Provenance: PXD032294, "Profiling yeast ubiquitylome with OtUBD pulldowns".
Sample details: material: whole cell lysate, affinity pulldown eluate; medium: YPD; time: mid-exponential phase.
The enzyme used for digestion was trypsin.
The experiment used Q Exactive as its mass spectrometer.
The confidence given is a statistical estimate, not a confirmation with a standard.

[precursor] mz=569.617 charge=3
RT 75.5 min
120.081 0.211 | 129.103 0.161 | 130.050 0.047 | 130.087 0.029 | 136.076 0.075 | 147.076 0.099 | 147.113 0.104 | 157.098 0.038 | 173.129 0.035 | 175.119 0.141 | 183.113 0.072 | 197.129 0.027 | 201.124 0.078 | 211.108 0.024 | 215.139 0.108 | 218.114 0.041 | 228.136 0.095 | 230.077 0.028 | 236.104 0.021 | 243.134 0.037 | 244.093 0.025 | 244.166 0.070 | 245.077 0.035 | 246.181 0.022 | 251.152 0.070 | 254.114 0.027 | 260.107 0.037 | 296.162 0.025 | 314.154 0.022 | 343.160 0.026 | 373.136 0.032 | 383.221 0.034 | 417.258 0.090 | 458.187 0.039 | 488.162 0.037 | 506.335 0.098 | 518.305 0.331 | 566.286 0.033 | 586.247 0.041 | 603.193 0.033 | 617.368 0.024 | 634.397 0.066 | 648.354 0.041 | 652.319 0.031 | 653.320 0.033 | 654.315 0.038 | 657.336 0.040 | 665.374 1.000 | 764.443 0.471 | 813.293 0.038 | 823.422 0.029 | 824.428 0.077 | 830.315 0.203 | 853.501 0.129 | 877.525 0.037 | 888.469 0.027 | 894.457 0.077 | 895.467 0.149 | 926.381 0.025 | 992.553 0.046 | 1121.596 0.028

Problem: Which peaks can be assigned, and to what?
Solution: y4 665.37, y5 764.44, y3 518.31, F immonium 120.08, b7 830.32, y1 175.12, b2 228.14, y2 417.26, y7 992.55, b5 586.25, b4 458.19, b7-NH3 813.29, internal DDQE 488.16, y6 877.53, internal ED 245.08, internal DQE 373.14, y8 1121.60, internal ND 230.08, b3 343.16, b8-NH3 926.38, internal DQ 244.09, b2-NH3 211.11

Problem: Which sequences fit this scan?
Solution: LNDDQEDIVFTK(+114.04)R [0.90]

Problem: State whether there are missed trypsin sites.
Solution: There are none.

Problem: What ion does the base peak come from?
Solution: The signal at m/z 665.374 is annotated y4: the last 4 residues (FTKR), charge 1+.

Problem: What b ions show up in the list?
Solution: b2, b3, b4, b5 and b7.